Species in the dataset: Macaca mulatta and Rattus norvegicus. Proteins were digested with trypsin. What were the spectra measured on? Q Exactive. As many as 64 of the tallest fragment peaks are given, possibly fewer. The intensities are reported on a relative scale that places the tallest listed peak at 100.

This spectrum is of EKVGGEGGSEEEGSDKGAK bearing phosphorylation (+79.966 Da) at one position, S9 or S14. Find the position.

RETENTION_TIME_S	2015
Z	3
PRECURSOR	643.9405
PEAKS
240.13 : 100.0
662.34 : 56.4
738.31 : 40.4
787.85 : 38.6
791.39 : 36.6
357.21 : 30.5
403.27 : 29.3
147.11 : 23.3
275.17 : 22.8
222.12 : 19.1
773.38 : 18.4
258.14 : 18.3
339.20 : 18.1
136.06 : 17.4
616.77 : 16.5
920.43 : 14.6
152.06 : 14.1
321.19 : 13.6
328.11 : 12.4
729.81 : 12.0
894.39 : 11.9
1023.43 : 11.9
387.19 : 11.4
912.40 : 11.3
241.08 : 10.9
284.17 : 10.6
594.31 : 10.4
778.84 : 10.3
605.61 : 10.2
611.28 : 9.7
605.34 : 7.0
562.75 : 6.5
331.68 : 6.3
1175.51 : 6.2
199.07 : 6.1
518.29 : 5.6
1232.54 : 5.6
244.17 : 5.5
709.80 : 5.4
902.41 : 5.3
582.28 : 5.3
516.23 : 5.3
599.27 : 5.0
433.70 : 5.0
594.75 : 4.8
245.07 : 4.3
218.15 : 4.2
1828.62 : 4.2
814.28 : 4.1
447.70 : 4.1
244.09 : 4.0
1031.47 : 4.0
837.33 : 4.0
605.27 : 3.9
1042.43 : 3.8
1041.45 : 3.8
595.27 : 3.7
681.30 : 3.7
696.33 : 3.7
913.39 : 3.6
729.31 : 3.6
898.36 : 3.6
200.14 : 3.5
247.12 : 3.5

When tested against y7 at 662.34, y8 at 791.39 and y9 at 920.43, the placement at S9 holds and the placement at S14 does not. Answer: S9 (EKVGGEGGS[+79.9663]EEEGSDKGAK).

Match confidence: firm, 99%
Fragment assignments: y1 147.11 | y2-H2O 200.14 | y2 218.15 | b2-H2O 240.13 | internal GGE 244.09 | b2 258.14 | y3 275.17 | y7^2 331.68 | b3-H2O 339.20 | b3 357.21 | y8-H2O^2 387.19 | y4 403.27 | y10-H2O^2 516.23 | y5 518.29 | b6-H2O 582.28 | precursor-H3PO4^3 611.28 | y13-H3PO4^2 616.77 | y7 662.34 | y14-H3PO4^2 681.30 | b8-H2O 696.33 | y15-H3PO4^2 709.80 | y16-H3PO4^2 738.31 | y8-H2O 773.38 | y17-H3PO4^2 787.85 | y8 791.39 | y9-H2O 902.41 | b10-H3PO4 912.40 | y9 920.43 | y10-H2O 1031.47 | b11-H3PO4 1041.45 | y12-H3PO4 1175.51 | y13-H3PO4 1232.54